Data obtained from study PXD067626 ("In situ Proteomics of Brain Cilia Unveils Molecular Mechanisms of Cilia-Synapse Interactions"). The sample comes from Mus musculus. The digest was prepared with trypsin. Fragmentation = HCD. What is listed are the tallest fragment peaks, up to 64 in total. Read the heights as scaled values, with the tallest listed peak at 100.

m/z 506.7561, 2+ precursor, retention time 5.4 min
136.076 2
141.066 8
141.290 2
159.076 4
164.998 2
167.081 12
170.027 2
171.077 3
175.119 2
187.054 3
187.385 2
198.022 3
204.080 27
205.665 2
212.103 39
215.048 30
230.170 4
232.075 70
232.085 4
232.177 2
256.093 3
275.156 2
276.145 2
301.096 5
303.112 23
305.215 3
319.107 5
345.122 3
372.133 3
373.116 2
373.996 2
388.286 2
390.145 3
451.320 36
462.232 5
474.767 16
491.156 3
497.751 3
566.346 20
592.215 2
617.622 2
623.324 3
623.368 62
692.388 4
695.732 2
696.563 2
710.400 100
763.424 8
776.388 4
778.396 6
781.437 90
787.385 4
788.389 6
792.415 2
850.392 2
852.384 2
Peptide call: AC(cam)ASGDK(tmtpro)
ID confidence: 0.99
Modifications: carbamidomethylation on C2 and a TMTpro tag on K7 | Molecular formula: C34[13C]7H70N10[15N]2O15S | Monoisotopic mass: 1011.4980 Da | Precursor mass error: -0.3 ppm | Source protein: WD repeat-containing protein 7 (Wdr7, Q920I9) | Residues: 73-79 | Precursor neutral mass: 1011.498 Da
Assigned peaks:
136.076 2 ?
141.066 8 internal-AS-H2O
141.290 2 ?
159.076 4 internal-AS
164.998 2 ?
167.081 12 ?
170.027 2 ?
171.077 3 ?
175.119 2 ?
187.054 3 ?
187.385 2 ?
198.022 3 ?
204.080 27 a2
205.665 2 ?
212.103 39 ?
215.048 30 ?
230.170 4 ?
232.075 70 b2
232.085 4 ?
232.177 2 ?
256.093 3 ?
275.156 2 ?
276.145 2 ?
301.096 5 internal-C(cam)AS-H2O
303.112 23 b3
305.215 3 tag ion
319.107 5 internal-C(cam)AS
345.122 3 ?
372.133 3 b4-H2O
373.116 2 ?
373.996 2 ?
388.286 2 ?
390.145 3 b4
451.320 36 y1
462.232 5 y6-H2O^2+
474.767 16 ?
491.156 3 ?
497.751 3 prec-H2O^2+
566.346 20 y2
592.215 2 ?
617.622 2 ?
623.324 3 ?
623.368 62 y3
692.388 4 y4-H2O
695.732 2 ?
696.563 2 ?
710.400 100 y4
763.424 8 y5-H2O
776.388 4 ?
778.396 6 ?
781.437 90 y5
787.385 4 ?
788.389 6 ?
792.415 2 ?
850.392 2 ?
852.384 2 ?